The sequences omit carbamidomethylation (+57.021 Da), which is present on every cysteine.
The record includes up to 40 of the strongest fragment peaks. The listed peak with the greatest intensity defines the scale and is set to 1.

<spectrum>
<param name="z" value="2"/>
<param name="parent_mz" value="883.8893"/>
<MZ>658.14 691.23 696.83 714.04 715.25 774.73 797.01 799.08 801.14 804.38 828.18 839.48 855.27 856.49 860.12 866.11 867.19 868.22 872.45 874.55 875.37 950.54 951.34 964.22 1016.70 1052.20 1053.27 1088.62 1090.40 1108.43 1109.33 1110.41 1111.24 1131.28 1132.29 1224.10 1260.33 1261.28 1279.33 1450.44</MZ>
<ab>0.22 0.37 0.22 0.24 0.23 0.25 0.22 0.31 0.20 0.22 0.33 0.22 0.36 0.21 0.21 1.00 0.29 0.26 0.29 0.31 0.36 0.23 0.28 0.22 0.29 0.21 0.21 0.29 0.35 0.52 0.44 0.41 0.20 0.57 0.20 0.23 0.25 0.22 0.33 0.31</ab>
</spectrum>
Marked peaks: 714.04 -> y6, 828.18 -> y7, 874.55 -> prec-H2O++, 1053.27 -> b9, 1131.28 -> y10, 1132.29 -> y10 isotope, 1260.33 -> y11, 1261.28 -> y11 isotope, 1450.44 -> b12
Likeliest peptide: ETYLEDMGNFYSAAR (prob. 90%)
Mods: none
Chemical formula: C77H111N19O27S
Calculated monoisotopic mass: 1765.7618 Da
Precursor error: +1.3 ppm
Backbone bonds with an ion: 5 of 14
Source protein: Tyrosinase copper-binding domain-containing protein (KP509_03G069500, A0A8T2V3V4)
Species: Ceratopteris richardii
Observed mass: 1765.764 Da

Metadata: In terms of species, the sample is from Ceratopteris richardii. Native protein complexes of fern (Ceratopteris richardii) frond extract were separated by size exclusion chromatography to profile co-fractionating proteins. Runs are consecutive fractions of a single separation, with no treatment comparison. Conditions of this sample: run type: fraction series; material: frond extract; extract: native extract, size exclusion chromatography. The proteins underwent trypsin digestion. Note that the instrument was Orbitrap Fusion. Low-resolution MS/MS; allow 0.5 m/z on fragment masses.